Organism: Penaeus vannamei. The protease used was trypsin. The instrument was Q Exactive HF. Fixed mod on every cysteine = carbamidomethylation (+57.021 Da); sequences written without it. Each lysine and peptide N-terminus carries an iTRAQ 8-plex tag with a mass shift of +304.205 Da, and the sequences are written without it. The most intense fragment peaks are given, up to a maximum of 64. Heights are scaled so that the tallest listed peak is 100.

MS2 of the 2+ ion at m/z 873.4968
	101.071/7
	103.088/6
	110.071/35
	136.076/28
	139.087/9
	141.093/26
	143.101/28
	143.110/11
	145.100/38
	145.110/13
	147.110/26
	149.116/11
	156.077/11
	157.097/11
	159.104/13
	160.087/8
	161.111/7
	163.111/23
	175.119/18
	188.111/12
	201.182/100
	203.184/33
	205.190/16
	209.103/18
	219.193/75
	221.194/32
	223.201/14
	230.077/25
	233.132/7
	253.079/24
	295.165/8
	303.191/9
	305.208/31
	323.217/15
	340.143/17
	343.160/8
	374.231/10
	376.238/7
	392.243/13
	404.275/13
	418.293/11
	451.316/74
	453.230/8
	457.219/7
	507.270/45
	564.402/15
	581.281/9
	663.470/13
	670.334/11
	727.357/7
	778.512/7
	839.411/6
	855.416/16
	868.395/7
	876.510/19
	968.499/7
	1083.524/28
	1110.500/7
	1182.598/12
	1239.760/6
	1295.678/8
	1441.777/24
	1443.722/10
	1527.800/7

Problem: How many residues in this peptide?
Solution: Peptide length = 10 residues.

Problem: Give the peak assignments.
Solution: y1 +K at 451.316 | y2 +I at 564.402 | y3 +V at 663.470 | b1 +S at 392.243 | b2 +D at 507.270 | b3 +Y at 670.334 | b4 +G at 727.357 | b5 +Q at 855.416 | b6 +L at 968.499 | b7 +D at 1083.524 | b8 +V at 1182.598 | b9 +I at 1295.678 | imm(Q) at 101.071 | imm(Y) at 136.076

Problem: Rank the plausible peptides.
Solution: SDYGQLDVIK, probability 0.99

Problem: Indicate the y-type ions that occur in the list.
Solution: y1, y2 and y3.

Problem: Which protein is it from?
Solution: Myotrophin (C7M84_004266, A0A423TKX6), residues 41 to 50.

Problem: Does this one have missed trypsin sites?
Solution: None.